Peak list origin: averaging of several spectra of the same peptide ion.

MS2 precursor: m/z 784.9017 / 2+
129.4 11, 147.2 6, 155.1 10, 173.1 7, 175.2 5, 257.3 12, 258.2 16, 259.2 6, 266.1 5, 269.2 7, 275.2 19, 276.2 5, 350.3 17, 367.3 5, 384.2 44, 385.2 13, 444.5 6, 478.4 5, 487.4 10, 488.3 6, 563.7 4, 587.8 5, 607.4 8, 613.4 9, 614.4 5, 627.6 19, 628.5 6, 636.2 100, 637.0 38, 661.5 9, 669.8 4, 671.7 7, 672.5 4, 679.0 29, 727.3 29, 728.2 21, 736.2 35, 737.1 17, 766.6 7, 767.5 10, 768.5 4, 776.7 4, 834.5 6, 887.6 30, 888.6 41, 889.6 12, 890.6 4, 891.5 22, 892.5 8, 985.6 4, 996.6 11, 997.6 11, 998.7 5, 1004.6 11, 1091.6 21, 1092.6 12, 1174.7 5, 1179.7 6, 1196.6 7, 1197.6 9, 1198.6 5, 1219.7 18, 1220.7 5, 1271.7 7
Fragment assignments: 175.2 (y1); 607.4 (y5); 834.5 (y8); 891.5 (y9); 1004.6 (y10); 1091.6 (y11); 1219.7 (y12); 679.0 (y13(2+)); 350.3 (b3); 478.4 (b4); 661.5 (b6-NH3); 892.5 (y9 isotope); 1092.6 (y11 isotope); 1220.7 (y12 isotope)
Hits:
1. VLHQSLGGAVGSC[+57.0215]QR: 99%
Calculated mass: 1567.7889 Da
Matched intensity: 21%
Backbone bonds with an ion: 8 of 14
Order not shown by the fragments: V1-L2, G8-V10, G11-Q14

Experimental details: Species: Zea mays. MS2 fragmentation method: HCD. The fragment scans are low resolution (about ±0.5 m/z).